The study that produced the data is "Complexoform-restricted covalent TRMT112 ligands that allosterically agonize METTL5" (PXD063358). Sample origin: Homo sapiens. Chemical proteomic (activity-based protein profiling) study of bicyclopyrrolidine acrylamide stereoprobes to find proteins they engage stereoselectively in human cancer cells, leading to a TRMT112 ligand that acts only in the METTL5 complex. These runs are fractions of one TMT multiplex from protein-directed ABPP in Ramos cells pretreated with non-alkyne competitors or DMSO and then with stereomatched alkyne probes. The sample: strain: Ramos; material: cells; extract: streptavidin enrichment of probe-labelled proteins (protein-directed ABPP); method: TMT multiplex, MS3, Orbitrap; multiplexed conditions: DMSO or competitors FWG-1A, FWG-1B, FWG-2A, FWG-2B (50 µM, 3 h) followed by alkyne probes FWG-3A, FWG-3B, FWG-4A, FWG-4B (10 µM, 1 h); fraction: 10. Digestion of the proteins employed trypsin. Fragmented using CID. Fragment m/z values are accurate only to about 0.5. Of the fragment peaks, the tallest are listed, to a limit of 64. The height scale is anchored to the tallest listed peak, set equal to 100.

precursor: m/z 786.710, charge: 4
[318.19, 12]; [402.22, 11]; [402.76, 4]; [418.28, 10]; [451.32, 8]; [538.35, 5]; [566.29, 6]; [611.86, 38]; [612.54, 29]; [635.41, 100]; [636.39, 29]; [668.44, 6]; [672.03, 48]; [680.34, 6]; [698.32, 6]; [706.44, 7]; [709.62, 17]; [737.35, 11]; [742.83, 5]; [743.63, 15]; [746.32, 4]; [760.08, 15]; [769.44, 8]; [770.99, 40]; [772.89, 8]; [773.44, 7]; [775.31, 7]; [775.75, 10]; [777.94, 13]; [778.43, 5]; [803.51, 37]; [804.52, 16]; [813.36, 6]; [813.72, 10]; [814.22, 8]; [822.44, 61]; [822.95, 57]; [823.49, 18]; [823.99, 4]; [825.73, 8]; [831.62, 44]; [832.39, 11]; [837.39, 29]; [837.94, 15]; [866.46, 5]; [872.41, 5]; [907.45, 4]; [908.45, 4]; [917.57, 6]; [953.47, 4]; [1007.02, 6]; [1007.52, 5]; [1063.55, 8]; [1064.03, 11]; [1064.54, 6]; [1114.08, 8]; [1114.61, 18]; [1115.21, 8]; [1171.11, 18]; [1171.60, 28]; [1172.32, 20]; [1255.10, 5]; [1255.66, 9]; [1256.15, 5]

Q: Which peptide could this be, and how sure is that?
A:
- [TMTpro]-LPTSSK[TMTpro]PPGAVPSNALTNPAPSK[TMTpro]: 99%

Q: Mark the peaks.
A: y3++ = 318.19, y5++ = 402.22, b1 = 418.28, y1 = 451.32, y2 = 538.35, y8++ = 566.29, b6++ = 611.86, y3 = 635.41, y3 M+1 = 636.39, y4 = 706.44, b9++ = 737.35, b10++ = 772.89, y5 = 803.51, y5 M+1 = 804.52, b11-H2O++ = 813.72, b11++ = 822.44, y6 = 917.57, b15++ = 1007.02, b16++ = 1064.03, b17++ = 1114.08, b18++ = 1171.60, b20++ or y20-H2O++ = 1255.66

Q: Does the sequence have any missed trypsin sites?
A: No missed sites.